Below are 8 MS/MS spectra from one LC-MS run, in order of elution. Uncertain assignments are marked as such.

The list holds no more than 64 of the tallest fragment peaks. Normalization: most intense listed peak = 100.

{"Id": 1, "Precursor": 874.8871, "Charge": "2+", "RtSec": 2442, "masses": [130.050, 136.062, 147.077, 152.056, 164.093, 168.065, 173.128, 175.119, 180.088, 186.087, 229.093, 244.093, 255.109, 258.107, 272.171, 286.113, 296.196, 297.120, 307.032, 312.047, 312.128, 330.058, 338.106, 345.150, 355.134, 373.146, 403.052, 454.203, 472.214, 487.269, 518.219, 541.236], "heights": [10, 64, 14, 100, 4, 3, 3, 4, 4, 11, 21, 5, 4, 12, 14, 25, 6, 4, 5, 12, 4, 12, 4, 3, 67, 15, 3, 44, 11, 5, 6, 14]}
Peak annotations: {"b4-H2O": 355.134, "b5-H2O": 454.203, "b3": 286.113, "b2": 229.093, "b4": 373.146, "b6-H2O": 541.236, "y1": 147.077, "y2-H2O": 258.107, "b5": 472.214, "int. QG": 186.087, "y1-NH3": 130.050, "y4": 518.219, "int. NE": 244.093, "a4": 345.150}
Likeliest peptide: (carb)-GQGSVSASVTEGQQNEQ (confidence 40%)

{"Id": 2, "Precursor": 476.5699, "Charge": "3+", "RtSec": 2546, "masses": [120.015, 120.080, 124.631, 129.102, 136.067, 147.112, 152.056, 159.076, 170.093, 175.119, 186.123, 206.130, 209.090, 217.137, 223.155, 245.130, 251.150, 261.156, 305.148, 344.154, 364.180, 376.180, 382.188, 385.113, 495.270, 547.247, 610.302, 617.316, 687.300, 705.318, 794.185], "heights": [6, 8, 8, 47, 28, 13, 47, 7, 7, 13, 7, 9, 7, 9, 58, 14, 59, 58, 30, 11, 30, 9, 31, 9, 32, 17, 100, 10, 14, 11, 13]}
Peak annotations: {"b5": 610.302, "b2": 251.150, "y2": 261.156, "a2": 223.155, "y1-H2O": 129.102, "b4": 495.270, "b3": 382.188, "b3-H2O": 364.180, "y5": 547.247, "int. IM": 245.130, "y7-H2O": 687.300, "y1": 147.112, "y7-H2O^2": 344.154, "y7": 705.318, "int. IM-CO": 217.137, "y3": 376.180, "int. GT": 159.076}
Likeliest peptide: HIMIDLGTGNN(deam)NK (confidence 90%); or HIMIDLGTGNNN(deam)K (confidence 5%)
Elemental formula: C59H98N18O21S | Protein match: Thioredoxin-like protein 4A (TXNL4A, P83876) | Protein's organism: Homo sapiens

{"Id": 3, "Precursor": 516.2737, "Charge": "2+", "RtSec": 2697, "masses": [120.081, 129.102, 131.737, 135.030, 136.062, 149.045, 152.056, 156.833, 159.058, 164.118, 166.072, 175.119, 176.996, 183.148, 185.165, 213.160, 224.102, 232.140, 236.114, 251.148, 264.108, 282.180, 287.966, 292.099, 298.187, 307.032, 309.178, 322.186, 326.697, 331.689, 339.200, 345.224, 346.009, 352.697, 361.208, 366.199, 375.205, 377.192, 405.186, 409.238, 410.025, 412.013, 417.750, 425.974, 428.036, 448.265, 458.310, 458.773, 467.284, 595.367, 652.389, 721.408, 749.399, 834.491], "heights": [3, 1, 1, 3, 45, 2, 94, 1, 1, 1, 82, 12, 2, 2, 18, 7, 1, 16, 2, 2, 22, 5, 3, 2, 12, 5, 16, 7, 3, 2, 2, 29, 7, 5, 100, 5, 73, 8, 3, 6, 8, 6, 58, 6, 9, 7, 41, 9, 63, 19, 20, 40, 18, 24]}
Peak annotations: {"y7-H3PO4^2": 361.208, "p-H3PO4^2": 467.284, "y8-H3PO4^2": 417.750, "y4": 458.310, "y7-H3PO4": 721.408, "y3": 345.224, "y8-H3PO4": 834.491, "y6": 652.389, "y5": 595.367, "a2": 185.165, "y2": 232.140, "y5^2": 298.187, "y1": 175.119, "b2": 213.160, "b3-H3PO4": 282.180, "y6^2": 326.697, "b4-H3PO4": 339.200, "int. HL": 251.148}
Likeliest peptide: VLS(ph)GHLLGR (confidence 99%)
Elemental formula: C42H75N14O14P | Protein match: Alkyldihydroxyacetonephosphate synthase, peroxisomal (AGPS, O00116) | Protein's organism: Homo sapiens

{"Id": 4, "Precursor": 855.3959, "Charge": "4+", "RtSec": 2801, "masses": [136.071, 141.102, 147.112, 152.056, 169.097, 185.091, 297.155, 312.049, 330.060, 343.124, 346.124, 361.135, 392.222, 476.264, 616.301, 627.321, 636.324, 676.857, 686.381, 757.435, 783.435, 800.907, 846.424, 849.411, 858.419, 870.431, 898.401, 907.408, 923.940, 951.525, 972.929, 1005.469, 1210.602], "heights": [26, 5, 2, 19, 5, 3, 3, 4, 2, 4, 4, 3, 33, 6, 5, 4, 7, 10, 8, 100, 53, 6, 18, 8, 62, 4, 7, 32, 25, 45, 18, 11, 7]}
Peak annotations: {"b16-H3PO4^2": 858.419, "y8": 783.435, "y10": 951.525, "y8^2": 392.222, "b16^2": 907.408, "b17-H3PO4^2": 923.940, "b8-H3PO4": 846.424, "b17^2": 972.929, "b18-H3PO4^2": 1005.469, "y7": 686.381, "b12-H3PO4^2": 636.324, "y13": 1210.602, "b16-H2O^2": 898.401, "b15-H3PO4^2": 800.907, "y10^2": 476.264, "int. PA": 169.097, "int. PA-CO": 141.102, "int. TED": 346.124, "int. PAQ": 297.155, "int. SP": 185.091, "int. TN(deam)GS": 361.135, "y1": 147.112}
Likeliest peptide: S(ph)RPEAVSHPLNTVTEDMYTN(deam)GSPAPGSPAQVK (confidence 90%)
Elemental formula: C142H225N40O54PS | Protein match: 55 kDa erythrocyte membrane protein (MPP1, Q00013) | Protein's organism: Homo sapiens

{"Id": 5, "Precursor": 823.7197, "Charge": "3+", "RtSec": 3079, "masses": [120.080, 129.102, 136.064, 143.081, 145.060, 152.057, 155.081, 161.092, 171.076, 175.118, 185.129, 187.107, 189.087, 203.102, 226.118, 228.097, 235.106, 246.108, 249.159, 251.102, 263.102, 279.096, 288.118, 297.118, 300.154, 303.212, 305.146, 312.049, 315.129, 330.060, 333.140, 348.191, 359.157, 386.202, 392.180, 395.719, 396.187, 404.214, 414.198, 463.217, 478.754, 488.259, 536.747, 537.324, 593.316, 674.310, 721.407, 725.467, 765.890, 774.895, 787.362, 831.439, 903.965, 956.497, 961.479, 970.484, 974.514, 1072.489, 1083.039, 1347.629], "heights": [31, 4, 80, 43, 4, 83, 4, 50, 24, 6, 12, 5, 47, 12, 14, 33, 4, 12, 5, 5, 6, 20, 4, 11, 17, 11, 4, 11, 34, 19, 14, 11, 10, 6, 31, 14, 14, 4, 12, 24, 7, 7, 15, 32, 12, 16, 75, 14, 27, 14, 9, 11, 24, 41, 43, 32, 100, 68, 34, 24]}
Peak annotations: {"y9-H3PO4": 974.514, "y6": 721.407, "y9": 1072.489, "a2": 161.092, "b2": 189.087, "b4-H2O": 315.129, "b3-H2O": 228.097, "y4": 537.324, "y17-H3PO4^2": 970.484, "immonium F": 120.080, "int. DYL": 392.180, "b2-H2O": 171.076, "int. DYLA": 463.217, "int. DY": 279.096, "int. ALD": 300.154, "y11^2": 674.310, "y9^2": 536.747, "b4": 333.140, "y14-H3PO4^2": 774.895, "y7-H3PO4^2": 395.719, "int. QP": 226.118, "b5-H2O": 414.198, "b3": 246.108, "int. LA": 185.129, "y2": 303.212, "y15-H3PO4^2": 831.439, "int. YLA": 348.191, "int. GSVD": 359.157, "int. DF": 263.102, "int. SV": 187.107, "int. DY-CO": 251.102, "int. GS": 145.060, "y1-H2O": 129.102, "a4": 305.146, "int. DF-CO": 235.106}
Likeliest peptide: STGSVDYLALDFQPSS(ph)PSPHRK (confidence 98%)
Elemental formula: C105H162N29O38P | Protein match: GRB2-associated-binding protein 2 (GAB2, Q9UQC2) | Protein's organism: Homo sapiens

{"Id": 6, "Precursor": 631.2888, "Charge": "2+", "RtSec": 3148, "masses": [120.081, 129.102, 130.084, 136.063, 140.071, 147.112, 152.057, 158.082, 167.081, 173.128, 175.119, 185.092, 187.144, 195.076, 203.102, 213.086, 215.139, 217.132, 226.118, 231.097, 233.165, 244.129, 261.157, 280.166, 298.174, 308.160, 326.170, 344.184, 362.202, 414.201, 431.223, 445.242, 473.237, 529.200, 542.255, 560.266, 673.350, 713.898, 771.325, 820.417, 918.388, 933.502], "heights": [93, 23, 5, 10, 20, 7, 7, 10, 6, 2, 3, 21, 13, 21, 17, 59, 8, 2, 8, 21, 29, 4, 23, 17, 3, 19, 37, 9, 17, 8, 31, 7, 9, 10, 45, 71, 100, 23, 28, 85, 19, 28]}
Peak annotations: {"y6-H3PO4": 673.350, "immonium F": 120.081, "y7-H3PO4": 820.417, "y5-H3PO4": 560.266, "b2-H2O": 213.086, "b3-H2O": 326.170, "y4-H3PO4": 431.223, "y6": 771.325, "y8-H3PO4": 933.502, "y2": 261.157, "y1-H2O": 129.102, "b2": 231.097, "y7": 918.388, "y3": 362.202, "a2": 203.102, "int. TL-CO": 187.144, "y4": 529.200, "b3": 344.184, "b4-H2O": 473.237, "int. TL": 215.139, "y1": 147.112, "y1-NH3": 130.084, "y2-NH3": 244.129}
Likeliest peptide: ETLFLES(ph)TNK (confidence 99%)
Elemental formula: C52H85N12O22P | Termini: one end was not made by the enzyme

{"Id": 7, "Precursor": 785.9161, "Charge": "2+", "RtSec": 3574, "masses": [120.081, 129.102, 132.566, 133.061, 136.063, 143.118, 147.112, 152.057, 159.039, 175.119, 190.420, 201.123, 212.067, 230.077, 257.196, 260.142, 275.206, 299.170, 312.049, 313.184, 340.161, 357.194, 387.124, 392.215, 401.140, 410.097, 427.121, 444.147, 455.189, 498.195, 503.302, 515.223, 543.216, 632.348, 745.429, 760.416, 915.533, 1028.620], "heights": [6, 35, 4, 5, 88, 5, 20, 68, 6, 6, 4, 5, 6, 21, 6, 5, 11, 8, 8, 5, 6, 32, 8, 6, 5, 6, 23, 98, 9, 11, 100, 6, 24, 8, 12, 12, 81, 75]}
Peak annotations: {"y4": 503.302, "b4": 444.147, "y8": 915.533, "y9": 1028.620, "y1-H2O": 129.102, "int. PMK": 357.194, "b5": 543.216, "b4-NH3": 427.121, "y1": 147.112, "y6": 745.429, "y2": 275.206, "b3": 387.124, "y5": 632.348, "y2-H2O": 257.196, "a5": 515.223, "b1": 159.039, "int. MK": 260.142}
Likeliest peptide: (carb)-DNNGVIGLLEPMKK (confidence 40%)

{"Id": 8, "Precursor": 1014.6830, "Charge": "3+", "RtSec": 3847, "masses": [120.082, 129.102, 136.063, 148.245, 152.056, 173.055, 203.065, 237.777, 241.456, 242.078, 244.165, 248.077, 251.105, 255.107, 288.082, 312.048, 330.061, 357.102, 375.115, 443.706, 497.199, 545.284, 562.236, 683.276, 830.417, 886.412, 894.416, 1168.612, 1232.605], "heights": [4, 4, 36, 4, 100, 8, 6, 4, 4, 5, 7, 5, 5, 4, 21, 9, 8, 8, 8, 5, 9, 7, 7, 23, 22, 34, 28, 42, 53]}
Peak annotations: {"y7": 886.412, "b3": 288.082, "b4-H2O": 357.102, "b2": 173.055, "b4": 375.115, "y2": 244.165, "y4": 562.236, "y7^2": 443.706, "y1-H2O": 129.102, "immonium F": 120.082}
Likeliest peptide: DGDSYDPYDFS(ph)DT(ph)EEEMPQVHT(ph)PK (confidence 25%); or DGDSYDPY(ph)DFS(ph)DTEEEMPQVHT(ph)PK (confidence 20%); or DGDSY(ph)DPYDFS(ph)DTEEEMPQVHT(ph)PK (confidence 10%); or DGDSYDPY(ph)DFSDT(ph)EEEMPQVHT(ph)PK (confidence 10%)

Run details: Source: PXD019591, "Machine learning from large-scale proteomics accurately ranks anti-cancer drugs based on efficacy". This sample is of Homo sapiens origin. Sample details: material: cancer cell line. Enzymatic digestion was performed using trypsin. Data acquired on Q Exactive Plus.